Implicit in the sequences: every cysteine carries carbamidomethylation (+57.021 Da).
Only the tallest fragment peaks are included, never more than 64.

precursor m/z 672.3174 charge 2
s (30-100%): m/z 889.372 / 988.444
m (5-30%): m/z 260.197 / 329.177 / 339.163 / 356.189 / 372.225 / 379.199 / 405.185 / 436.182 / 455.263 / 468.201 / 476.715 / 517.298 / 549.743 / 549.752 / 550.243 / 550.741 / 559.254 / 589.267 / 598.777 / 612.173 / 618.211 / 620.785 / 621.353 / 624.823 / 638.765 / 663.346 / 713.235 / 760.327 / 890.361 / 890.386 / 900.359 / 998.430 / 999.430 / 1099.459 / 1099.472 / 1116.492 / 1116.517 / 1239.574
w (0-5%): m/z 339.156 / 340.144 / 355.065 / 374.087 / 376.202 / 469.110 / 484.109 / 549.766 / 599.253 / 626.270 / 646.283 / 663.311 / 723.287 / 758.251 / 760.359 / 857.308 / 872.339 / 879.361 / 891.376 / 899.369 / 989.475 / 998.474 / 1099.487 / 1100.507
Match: NLQVEY[+79.9663]EQLK, 99%
Formula: C56H91N14O22P | Theoretical neutral mass: 1342.6170 Da | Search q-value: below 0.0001 | Taxon: Homo sapiens | Observed mass: 1342.620 Da | Order not fixed by the main ion series: N1-L2, E7-Q8, L9-K10
Fragment ions: y2 260.197, b3-NH3 339.163, b3 356.189, y6-H2O(2+) 436.182, b4 455.263, y4 517.298, y8-H2O(2+) 549.743, y8-NH3(2+) 550.243, y8-NH3(2+) M+1 550.741, prec-H2O(2+) 663.311, y5 760.327, y6-NH3 872.339, y6 889.372, y7 988.444, y8-NH3 1099.472, y8 1116.492

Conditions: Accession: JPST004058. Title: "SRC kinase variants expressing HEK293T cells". The sample was taken from Homo sapiens. Recorded for this sample: strain: HEK293T; material: cell lysate; extract: TiO2 phosphopeptide enrichment. Protease for the digest: trypsin.